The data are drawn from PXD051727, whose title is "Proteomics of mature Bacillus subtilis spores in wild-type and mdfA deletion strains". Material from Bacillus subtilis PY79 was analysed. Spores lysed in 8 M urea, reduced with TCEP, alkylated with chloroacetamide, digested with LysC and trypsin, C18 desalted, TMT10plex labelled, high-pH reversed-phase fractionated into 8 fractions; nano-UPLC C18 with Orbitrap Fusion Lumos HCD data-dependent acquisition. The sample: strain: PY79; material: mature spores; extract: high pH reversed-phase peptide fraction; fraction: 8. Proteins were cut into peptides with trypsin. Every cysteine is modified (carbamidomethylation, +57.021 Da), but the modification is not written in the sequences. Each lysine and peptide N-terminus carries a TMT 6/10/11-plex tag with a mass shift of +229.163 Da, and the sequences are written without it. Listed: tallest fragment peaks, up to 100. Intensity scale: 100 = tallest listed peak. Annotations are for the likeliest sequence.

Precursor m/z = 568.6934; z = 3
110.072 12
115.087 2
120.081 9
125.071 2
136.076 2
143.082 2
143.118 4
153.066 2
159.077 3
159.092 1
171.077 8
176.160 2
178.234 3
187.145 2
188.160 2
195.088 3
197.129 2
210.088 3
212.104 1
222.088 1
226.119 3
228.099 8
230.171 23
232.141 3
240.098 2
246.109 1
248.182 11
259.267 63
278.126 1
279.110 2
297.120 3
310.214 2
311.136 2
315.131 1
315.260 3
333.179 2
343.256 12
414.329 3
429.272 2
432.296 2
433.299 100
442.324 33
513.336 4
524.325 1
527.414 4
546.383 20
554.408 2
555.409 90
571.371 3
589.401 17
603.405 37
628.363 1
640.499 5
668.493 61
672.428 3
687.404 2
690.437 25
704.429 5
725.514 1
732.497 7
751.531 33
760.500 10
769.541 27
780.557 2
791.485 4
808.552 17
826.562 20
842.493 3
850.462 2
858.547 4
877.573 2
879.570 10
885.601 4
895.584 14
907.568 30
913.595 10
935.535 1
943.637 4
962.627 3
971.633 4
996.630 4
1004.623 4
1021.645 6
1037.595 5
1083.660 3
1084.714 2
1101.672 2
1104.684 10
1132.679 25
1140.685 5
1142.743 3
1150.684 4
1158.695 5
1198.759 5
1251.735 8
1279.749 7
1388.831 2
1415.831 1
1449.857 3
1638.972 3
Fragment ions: 433.30 = y2 | 555.41 = b3 | 668.49 = b4 | 603.41 = y4 | 442.32 = b2 | 751.53 = b5-H2O | 769.54 = b5 | 690.44 = y5 | 230.17 = cleaved tag | 546.38 = y3 | 826.56 = b6 | 808.55 = b6-H2O | 895.58 = b7-H2O | 343.26 = b1 | 913.60 = b7 | 228.10 = int. TGS-H2O | 1140.69 = b10-H2O | 1158.70 = b10 | 640.50 = a4 | 791.49 = y6 | 885.60 = a7 | 996.63 = b8-H2O | 527.41 = a3 | 315.26 = a1 | 414.33 = a2 | 672.43 = y5-H2O | 159.08 = int. TG | 1083.66 = b9-H2O | 1101.67 = b9 | 246.11 = int. TGS | 935.54 = y8
Best match: LVLITGSTSGIGK, confident, 99%
Modifications: only the fixed ones; Molecular formula: C71[13C]8H140N16[15N]2O22; Precursor mass error: -0.9 ppm; Explained intensity: 61%; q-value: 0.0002; Protein: Uncharacterized oxidoreductase YvrD (yvrD, O34782); Residues: 9-21; Species: Bacillus subtilis